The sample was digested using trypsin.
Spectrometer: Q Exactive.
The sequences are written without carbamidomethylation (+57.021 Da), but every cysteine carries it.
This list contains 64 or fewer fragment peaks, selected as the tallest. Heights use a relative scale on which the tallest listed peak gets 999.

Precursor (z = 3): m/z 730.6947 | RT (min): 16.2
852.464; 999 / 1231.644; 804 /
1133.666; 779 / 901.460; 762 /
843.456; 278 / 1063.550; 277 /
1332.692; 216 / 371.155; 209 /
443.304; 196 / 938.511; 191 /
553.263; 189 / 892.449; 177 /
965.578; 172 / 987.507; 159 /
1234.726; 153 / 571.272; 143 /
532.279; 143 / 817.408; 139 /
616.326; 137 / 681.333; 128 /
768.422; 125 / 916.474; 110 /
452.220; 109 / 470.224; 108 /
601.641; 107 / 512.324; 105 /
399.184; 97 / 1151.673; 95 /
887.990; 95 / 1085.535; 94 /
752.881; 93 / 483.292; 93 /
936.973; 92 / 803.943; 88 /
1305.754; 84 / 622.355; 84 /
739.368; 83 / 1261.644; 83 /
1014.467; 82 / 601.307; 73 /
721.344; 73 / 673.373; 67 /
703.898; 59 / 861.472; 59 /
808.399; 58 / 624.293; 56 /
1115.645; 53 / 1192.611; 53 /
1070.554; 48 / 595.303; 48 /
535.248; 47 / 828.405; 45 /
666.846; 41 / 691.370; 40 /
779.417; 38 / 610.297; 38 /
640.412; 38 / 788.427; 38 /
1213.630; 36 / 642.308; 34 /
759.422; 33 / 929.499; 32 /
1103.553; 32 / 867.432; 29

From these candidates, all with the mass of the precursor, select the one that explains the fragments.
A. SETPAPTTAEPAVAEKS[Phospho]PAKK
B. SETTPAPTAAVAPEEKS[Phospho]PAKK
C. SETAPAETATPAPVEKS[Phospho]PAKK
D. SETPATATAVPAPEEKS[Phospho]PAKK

Choice C, SETAPAETATPAPVEKS[Phospho]PAKK.

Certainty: very high
Explained peaks: y(4) (443.304) | y(5) (610.297) | y(7) (867.432) | y(9) (1063.550) | y(9)^2 (532.279) | y(11) (1231.644) | y(11)^2 (616.326) | y(12) (1332.692) | y(12)^2 (666.846) | y(14)^2 (752.881) | y(15)^2 (817.408) | y(17)^2 (901.460) | y(18)^2 (936.973) | y(19)^2 (987.507) | y(5)-98 (512.324) | y(6)-98 (640.412) | y(9)-98 (965.578) | y(9)-98^2 (483.292) | y(11)-98 (1133.666) | y(11)-18 (1213.630) | y(12)-98 (1234.726) | y(13)-98 (1305.754) | y(14)-98^2 (703.898) | y(15)-98^2 (768.422) | y(15)-18^2 (808.399) | y(16)-98^2 (803.943) | y(17)-98^2 (852.464) | y(17)-18^2 (892.449) | y(18)-98^2 (887.990) | y(19)-98^2 (938.511) | b(4)-18 (371.155) | int. PAETA (470.224) | int. PAETAT (571.272) | int. PAPVEK (622.355)